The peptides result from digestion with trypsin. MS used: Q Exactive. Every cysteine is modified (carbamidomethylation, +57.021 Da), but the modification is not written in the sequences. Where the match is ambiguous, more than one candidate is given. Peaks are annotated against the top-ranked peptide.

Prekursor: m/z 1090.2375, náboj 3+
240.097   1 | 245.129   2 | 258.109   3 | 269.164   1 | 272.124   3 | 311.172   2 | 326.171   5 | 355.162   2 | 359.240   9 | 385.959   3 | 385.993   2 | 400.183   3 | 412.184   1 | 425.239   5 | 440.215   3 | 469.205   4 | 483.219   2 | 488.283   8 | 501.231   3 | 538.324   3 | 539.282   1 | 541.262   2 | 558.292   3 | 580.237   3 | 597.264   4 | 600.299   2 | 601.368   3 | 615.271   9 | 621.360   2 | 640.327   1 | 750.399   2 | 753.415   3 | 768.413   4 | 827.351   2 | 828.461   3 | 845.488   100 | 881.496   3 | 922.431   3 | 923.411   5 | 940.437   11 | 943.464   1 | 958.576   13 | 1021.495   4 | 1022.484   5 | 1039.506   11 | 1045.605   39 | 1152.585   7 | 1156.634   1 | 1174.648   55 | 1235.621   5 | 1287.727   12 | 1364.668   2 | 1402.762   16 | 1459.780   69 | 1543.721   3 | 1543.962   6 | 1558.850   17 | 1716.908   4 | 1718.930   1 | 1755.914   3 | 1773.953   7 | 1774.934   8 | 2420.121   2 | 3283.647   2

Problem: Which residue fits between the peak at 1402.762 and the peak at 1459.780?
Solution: The distance between the peaks is 57.018, which fits the residue mass of glycine (G), 57.021.

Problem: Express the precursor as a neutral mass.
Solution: It is 3267.691 Da, since (m/z − 1.00728) × 3 gives that value.

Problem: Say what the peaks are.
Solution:
m/z 359.240: y3 +AIR
m/z 488.283: y4 +E
m/z 601.368: y5 +I
m/z 845.488: y7 +PF
m/z 958.576: y8 +L
m/z 1045.605: y9 +S
m/z 1174.648: y10 +E
m/z 1287.727: y11 +I
m/z 1402.762: y12 +D
m/z 1459.780: y13 +G
m/z 1558.850: y14 +V
m/z 1716.908: y16 +GT
m/z 1773.953: y17 +G
m/z 272.124: b3 +AAE
m/z 400.183: b4 +Q
m/z 501.231: b5 +T
m/z 615.271: b6 +N
m/z 827.351: b8 +PD
m/z 940.437: b9 +I
m/z 1039.506: b10 +V
m/z 1152.585: b11 +I
m/z 828.461: y7-NH3
m/z 1156.634: y10-H2O
m/z 1755.914: y17-H2O
m/z 483.219: b5-H2O
m/z 597.264: b6-H2O
m/z 922.431: b9-H2O
m/z 923.411: b9-NH3
m/z 1021.495: b10-H2O
m/z 1022.484: b10-NH3
m/z 1235.621: b12-H2O
m/z 1364.668: b13-H2O
m/z 240.097: internal EQ-H2O
m/z 245.129: internal PF
m/z 258.109: internal EQ
m/z 326.171: internal PDI
m/z 425.239: internal PDIV
m/z 440.215: internal NPDI
m/z 538.324: internal PDIVI
m/z 558.292: internal PFIEA

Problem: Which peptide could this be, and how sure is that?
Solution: AAEQTNPDIVITEIGGTVGDIESLPFIEAIR, probability 99%

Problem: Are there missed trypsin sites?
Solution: None present.

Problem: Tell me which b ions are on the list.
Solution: b3, b4, b5, b6, b8, b9, b10 and b11.

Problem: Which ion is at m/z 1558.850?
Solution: Ion y14 is the peak at m/z 1558.850: the last 14 residues (VGDIESLPFIEAIR), charge 1+.